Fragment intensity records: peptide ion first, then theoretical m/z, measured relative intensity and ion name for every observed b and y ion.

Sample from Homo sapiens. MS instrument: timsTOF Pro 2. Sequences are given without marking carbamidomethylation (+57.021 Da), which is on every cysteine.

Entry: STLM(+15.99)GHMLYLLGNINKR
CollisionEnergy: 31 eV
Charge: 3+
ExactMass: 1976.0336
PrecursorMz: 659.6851
mass_to_charge: [417.257, 525.741, 545.822, 638.825, 644.384, 701.405, 736.414, 764.924, 814.489, 838.442, 887.411, 894.984, 927.573, 1050.475, 1090.637, 1163.559]
RelativeIntensity: [625, 768, 897, 849, 374, 408, 999, 659, 659, 639, 360, 761, 455, 591, 612, 455]
ion: ["y3", "b9++", "y9++", "b11++", "y5", "y6", "y12++", "y13++", "y7", "y14++", "b8", "y15++", "y8", "b9", "y9", "b10"]

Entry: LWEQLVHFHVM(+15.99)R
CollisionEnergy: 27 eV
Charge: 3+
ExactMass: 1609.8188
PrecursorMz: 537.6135
mass_to_charge: [300.171, 353.179, 421.223, 429.213, 471.242, 527.784, 557.272, 558.282, 591.814, 656.335, 705.350, 749.375, 842.409, 941.477, 1054.562]
RelativeIntensity: [576, 423, 314, 649, 999, 416, 496, 489, 751, 809, 379, 992, 525, 948, 335]
ion: ["b2", "y5++", "y3", "b3", "y7++", "y8++", "b4", "y4", "y9++", "y10++", "y5", "y11++", "y6", "y7", "y8"]

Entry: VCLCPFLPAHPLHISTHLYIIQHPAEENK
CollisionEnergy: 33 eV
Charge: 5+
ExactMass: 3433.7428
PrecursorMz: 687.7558
mass_to_charge: [260.106, 589.812, 590.278, 687.331, 727.886, 777.342, 796.415, 824.390, 1065.532, 1120.595, 1178.616, 1185.616, 1454.764]
RelativeIntensity: [999, 706, 452, 375, 986, 420, 763, 426, 382, 796, 388, 522, 382]
ion: ["b2", "y10++", "y5", "y6", "y12++", "b6", "y13++", "y7", "y9", "y19++", "y10", "b20++", "y12"]

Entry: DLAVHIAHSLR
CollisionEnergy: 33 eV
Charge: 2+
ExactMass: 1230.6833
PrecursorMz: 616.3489
mass_to_charge: [229.118, 300.155, 375.235, 399.224, 512.294, 536.283, 583.331, 649.367, 696.415, 720.404, 833.474, 857.463, 932.542, 944.495, 1003.580]
RelativeIntensity: [674, 603, 532, 449, 372, 999, 857, 620, 804, 627, 775, 426, 485, 414, 343]
ion: ["b2", "b3", "y3", "b4", "y4", "b5", "y5", "b6", "y6", "b7", "y7", "b8", "y8", "b9", "y9"]

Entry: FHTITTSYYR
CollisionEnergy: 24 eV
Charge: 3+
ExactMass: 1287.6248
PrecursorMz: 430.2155
mass_to_charge: [285.135, 338.182, 386.182, 499.266, 501.246, 588.278, 600.314, 689.325, 701.362, 790.373]
RelativeIntensity: [459, 679, 737, 459, 573, 999, 475, 156, 303, 631]
ion: ["b2", "y2", "b3", "b4", "y3", "y4", "b5", "y5", "b6", "y6"]

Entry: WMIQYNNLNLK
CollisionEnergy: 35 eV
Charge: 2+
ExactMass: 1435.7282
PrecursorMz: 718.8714
mass_to_charge: [318.127, 374.240, 431.211, 559.270, 601.367, 715.410, 722.333, 836.376, 878.473, 1006.532, 1063.503, 1119.616, 1250.656]
RelativeIntensity: [923, 682, 813, 62, 999, 806, 220, 344, 531, 152, 648, 661, 455]
ion: ["b2", "y3", "b3", "b4", "y5", "y6", "b5", "b6", "y7", "y8", "b8", "y9", "y10"]

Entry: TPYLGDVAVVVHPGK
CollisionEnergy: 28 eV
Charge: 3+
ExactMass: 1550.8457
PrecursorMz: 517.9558
mass_to_charge: [301.187, 362.171, 368.229, 438.246, 475.255, 537.314, 539.306, 636.383, 647.304, 677.380, 735.451, 746.372, 806.488, 817.409, 916.477]
RelativeIntensity: [638, 505, 169, 439, 692, 584, 500, 530, 523, 704, 566, 439, 439, 559, 999]
ion: ["y3", "b3", "y7++", "y4", "b4", "y5", "y11++", "y6", "b6", "y13++", "y7", "b7", "y8", "b8", "b9"]

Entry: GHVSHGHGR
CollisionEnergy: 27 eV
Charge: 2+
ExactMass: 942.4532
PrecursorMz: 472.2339
mass_to_charge: [294.156, 369.199, 518.247, 650.312, 749.380]
RelativeIntensity: [781, 537, 537, 873, 999]
ion: ["b3", "y3", "b5", "y6", "y7"]

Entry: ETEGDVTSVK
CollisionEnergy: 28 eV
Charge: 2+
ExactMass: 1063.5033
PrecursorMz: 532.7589
mass_to_charge: [333.213, 434.261, 533.329, 648.356, 705.378, 834.420, 935.468]
RelativeIntensity: [358, 287, 999, 472, 628, 464, 358]
ion: ["y3", "y4", "y5", "y6", "y7", "y8", "y9"]

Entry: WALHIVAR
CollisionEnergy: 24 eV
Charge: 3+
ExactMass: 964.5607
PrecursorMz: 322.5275
mass_to_charge: [298.187, 311.179, 345.224, 458.309, 595.367, 708.452]
RelativeIntensity: [128, 43, 554, 999, 355, 237]
ion: ["y5++", "b5++", "y3", "y4", "y5", "y6"]

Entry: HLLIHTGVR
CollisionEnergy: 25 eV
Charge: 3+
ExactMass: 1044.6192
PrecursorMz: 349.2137
mass_to_charge: [251.150, 285.161, 331.209, 364.234, 432.257, 477.318, 569.315, 682.399, 795.484]
RelativeIntensity: [554, 890, 846, 605, 802, 445, 387, 999, 678]
ion: ["b2", "y5++", "y3", "b3", "y4", "b4", "y5", "y6", "y7"]

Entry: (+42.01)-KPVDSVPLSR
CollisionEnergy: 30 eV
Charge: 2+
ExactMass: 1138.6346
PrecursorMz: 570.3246
mass_to_charge: [268.166, 367.234, 482.261, 658.388, 773.415, 872.484]
RelativeIntensity: [999, 560, 335, 489, 538, 582]
ion: ["b2", "b3", "b4", "y6", "y7", "y8"]

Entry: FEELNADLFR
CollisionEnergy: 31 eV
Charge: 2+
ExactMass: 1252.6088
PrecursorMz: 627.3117
mass_to_charge: [277.118, 322.187, 406.161, 435.271, 519.245, 550.298, 621.336, 704.325, 735.378, 848.462, 977.505, 1106.548]
RelativeIntensity: [927, 759, 863, 743, 376, 471, 687, 72, 999, 559, 703, 488]
ion: ["b2", "y2", "b3", "y3", "b4", "y4", "y5", "b6", "y6", "y7", "y8", "y9"]